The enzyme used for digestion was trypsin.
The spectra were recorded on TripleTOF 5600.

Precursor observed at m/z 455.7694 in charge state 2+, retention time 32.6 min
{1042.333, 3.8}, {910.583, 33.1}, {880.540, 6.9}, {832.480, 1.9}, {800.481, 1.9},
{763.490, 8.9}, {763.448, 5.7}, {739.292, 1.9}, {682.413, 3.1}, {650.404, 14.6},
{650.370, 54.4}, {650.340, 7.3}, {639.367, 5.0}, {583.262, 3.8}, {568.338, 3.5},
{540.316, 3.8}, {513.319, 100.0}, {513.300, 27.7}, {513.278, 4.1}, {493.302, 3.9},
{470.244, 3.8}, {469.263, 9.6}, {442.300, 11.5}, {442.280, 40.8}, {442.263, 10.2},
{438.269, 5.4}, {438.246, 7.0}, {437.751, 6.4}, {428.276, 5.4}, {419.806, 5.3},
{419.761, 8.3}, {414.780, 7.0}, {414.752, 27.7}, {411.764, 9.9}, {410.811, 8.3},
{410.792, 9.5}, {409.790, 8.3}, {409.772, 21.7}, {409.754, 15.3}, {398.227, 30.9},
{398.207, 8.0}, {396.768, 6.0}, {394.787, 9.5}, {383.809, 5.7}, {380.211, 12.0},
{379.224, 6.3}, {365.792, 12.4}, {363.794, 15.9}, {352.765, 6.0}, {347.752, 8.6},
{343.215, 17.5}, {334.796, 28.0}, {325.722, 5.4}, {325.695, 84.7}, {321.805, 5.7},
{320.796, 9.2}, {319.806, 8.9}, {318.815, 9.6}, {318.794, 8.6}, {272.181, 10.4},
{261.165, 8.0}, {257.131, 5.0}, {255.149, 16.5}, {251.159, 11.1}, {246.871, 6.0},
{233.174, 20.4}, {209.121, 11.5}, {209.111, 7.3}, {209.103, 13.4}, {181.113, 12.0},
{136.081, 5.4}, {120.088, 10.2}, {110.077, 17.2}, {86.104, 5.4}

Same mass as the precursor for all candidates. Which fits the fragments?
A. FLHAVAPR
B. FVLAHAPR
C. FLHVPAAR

A, FLHAVAPR. The b and y ions that match come to 12 for A, 5 for B and 6 for C.

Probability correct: 0.99
Fragment annotation: 513.319 = y5 | 325.695 = y6²⁺ | 650.370 = y6 | 442.280 = y4 | 398.227 = b3 | 233.174 = a2 | 343.215 = y3 | 255.149 = y2-NH3 | 209.103 = internal HA | 380.211 = b3-H2O | 181.113 = internal HA-CO | 251.159 = internal LH | 272.181 = y2 | 469.263 = b4 | 261.165 = b2 | 763.448 = y7 | 639.367 = b6 | 568.338 = b5